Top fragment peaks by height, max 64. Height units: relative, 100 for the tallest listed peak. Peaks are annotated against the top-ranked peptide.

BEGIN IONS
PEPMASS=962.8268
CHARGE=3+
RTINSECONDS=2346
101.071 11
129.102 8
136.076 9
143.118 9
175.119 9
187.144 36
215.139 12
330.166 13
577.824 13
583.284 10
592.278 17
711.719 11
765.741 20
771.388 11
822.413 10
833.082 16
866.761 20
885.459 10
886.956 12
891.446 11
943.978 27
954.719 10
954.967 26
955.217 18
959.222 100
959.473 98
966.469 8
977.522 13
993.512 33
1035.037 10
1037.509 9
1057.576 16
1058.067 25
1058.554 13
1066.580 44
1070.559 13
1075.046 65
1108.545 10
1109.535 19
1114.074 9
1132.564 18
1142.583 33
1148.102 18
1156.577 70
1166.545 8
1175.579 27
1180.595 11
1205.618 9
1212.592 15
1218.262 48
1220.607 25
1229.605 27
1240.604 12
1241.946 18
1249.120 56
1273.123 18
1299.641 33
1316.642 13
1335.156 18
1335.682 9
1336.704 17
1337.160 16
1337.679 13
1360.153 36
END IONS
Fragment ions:
136.076	imm(Y)
175.119	y1
187.144	a2
215.139	b2
330.166	b3
577.824	y10 2+
891.446	y23 3+
1057.576	y19-H2O 2+
1058.067	y19-NH3 2+
1066.580	y19 2+
1148.102	y20 2+
1205.618	y21 2+
Ranking:
- TIDFDYPLPEELIADRPLPDRSASR: 90%
Mods: none; Error: +0.9 ppm; Cleavages seen: 7 of 24; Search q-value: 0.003; Protein match: S-adenosylmethionine:tRNA ribosyltransferase-isomerase (queA, B2UQ15); Taxon: Akkermansia muciniphila; Observed mass: 2885.459 Da

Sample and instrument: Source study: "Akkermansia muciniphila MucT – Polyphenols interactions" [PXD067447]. The origin of the sample is Akkermansia muciniphila ATCC BAA-835. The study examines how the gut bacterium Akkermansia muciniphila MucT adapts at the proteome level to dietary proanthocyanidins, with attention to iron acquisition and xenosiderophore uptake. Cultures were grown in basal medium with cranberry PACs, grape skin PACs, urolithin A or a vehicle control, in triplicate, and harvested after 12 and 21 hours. Conditions of this sample: strain: MucT (ATCC BAA-835); material: cells; medium: basal medium; treatment: vehicle control; time: 12 h. Enzyme: trypsin. Mass spectrometer Orbitrap Exploris 480, fragmentation HCD.